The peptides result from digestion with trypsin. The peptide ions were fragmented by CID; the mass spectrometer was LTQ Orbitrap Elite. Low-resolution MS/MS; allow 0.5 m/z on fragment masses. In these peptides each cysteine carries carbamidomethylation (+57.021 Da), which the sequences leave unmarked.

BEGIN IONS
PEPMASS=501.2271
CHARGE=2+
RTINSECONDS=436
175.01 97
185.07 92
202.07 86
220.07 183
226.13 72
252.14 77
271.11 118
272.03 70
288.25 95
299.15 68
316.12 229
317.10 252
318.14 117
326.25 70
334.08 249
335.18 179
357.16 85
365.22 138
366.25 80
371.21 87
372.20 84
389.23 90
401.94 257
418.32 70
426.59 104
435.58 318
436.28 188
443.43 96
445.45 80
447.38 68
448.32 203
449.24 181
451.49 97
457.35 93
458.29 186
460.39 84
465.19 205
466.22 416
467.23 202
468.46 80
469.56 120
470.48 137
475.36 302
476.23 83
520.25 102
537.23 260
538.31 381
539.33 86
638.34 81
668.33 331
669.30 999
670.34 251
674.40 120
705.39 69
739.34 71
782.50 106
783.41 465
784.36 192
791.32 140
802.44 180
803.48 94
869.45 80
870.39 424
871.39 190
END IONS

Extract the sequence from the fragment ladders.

Precursor m/z 501.2271, charge 2+, neutral mass 1000.440 Da.

y ladder, read from the C-terminal end, beginning with water plus a proton (19.018):
y2 220.07: +201.05 = tentatively N + S, order unknown
y3 334.08: +114.01 = N
y4 465.19: +131.11 = M
From the final y ion to the full peptide (MH+): 536.26 = a gap, not read here

Stepping through the b ions from the N-terminus, beginning from a proton (1.007):
b2 252.14: +251.13 = tentatively H + N, order unknown
b3 365.22: +113.08 = L/I
b4 466.22: +101.00 = T
b5 537.23: +71.01 = A
b6 668.33: +131.10 = M
b8 869.45: +201.12 = tentatively N + S, order unknown
Mass difference, last b ion to MH+ minus H2O: 113.99 = N

Between the cleavages of b 869.45 and y 220.07, by the precursor mass: 87.07 = S

Result: <251.13>LTAMNSN, incomplete where a mass is shown. Mass does not tell L from I, so L stands for either.

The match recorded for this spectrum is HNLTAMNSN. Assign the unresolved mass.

251.13 = HN (calculated 251.102)
Peptide mass: 1000.440 Da (calculated).

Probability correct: 0.99
Identified fragments:
| m/z | ion |
|---|---|
| 220.07 | y_2 |
| 334.08 | y_3 |
| 465.19 | y_4 |
| 252.14 | b_2 |
| 365.22 | b_3 |
| 466.22 | b_4 |
| 537.23 | b_5 |
| 668.33 | b_6 |
| 869.45 | b_8 |
| 202.07 | y_2-H2O |
| 316.12 | y_3-H2O |
| 317.10 | y_3-NH3 |
| 520.25 | b_5-NH3 |